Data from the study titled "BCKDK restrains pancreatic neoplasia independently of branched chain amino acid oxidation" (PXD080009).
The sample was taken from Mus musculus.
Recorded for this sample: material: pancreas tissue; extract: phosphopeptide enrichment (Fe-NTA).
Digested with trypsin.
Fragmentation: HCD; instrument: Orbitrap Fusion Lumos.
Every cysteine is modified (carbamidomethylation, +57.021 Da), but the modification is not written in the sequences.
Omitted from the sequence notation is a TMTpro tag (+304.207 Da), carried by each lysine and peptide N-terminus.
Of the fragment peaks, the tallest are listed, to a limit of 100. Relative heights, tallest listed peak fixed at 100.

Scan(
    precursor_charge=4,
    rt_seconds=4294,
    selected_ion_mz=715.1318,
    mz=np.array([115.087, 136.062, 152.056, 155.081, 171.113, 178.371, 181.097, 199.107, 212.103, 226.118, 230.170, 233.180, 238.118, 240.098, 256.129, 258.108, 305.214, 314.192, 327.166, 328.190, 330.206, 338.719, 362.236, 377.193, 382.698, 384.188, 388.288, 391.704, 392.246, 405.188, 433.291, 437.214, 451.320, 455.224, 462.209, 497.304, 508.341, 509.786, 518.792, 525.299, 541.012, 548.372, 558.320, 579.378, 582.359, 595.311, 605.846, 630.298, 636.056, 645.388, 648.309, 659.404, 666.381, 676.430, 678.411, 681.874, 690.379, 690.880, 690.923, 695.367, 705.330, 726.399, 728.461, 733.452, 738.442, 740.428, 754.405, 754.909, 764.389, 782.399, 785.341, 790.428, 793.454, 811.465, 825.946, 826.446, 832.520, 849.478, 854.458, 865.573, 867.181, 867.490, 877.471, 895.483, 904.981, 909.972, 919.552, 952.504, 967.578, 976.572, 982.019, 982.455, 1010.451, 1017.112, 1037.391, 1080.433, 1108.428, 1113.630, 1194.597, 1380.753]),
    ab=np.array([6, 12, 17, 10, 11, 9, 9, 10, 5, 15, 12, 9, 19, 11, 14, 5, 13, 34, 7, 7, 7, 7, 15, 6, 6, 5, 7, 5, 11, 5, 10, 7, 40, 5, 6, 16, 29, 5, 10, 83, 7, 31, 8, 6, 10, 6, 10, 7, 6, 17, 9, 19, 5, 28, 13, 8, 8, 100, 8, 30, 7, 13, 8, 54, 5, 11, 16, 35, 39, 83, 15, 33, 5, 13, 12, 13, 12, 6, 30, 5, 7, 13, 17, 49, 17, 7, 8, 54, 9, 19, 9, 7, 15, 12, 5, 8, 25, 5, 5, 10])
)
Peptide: GYP[Oxidation]GSIGPTGAAGAP[Oxidation]GPHGSVGPAGK
Confidence: 70%
Observed mass: 2856.498 Da
Annotation: 155.081 [int(GP)]; 171.113 [int(IG)]; 181.097 [int(PT-H2O)]; 199.107 [int(PT)]; 226.118 [int(GPA)]; 238.118 [int(GPT-H2O)]; 240.098 [int(P[Oxidation]GS-H2O)]; 256.129 [int(GPT)]; 258.108 [int(P[Oxidation]GS)]; 305.214 [cleaved tag]; 327.166 [int(PTGA)]; 330.206 [y4-NH3 2+]; 338.719 [y4 2+]; 362.236 [b1]; 405.188 [int(P[Oxidation]GPH)]; 451.320 [y1]; 455.224 [int(PTGAAG)]; 462.209 [int(P[Oxidation]GPHG)]; 497.304 [a2]; 508.341 [y2]; 525.299 [b2]; 579.378 [y3]; 605.846 [y10 2+]; 659.404 [y4-NH3]; 676.430 [y4]; 681.874 [y12-H2O 2+]; 690.880 [y12 2+]; 695.367 [b4]; 726.399 [y13 2+]; 733.452 [y5]; 754.405 [a5]; 754.909 [y14 2+]; 764.389 [b5-H2O]; 782.399 [b5]; 790.428 [y15 2+]; 825.946 [y16 2+]; 826.446 [y16 2+ 13C]; 832.520 [y6]; 854.458 [y17 2+]; 867.490 [a6]; 877.471 [b6-H2O]; 895.483 [b6]; 904.981 [y18 2+]; 919.552 [y7]; 952.504 [b7]; 976.572 [y8]; 982.019 [y20 2+]; 1113.630 [y9]; 1380.753 [y12]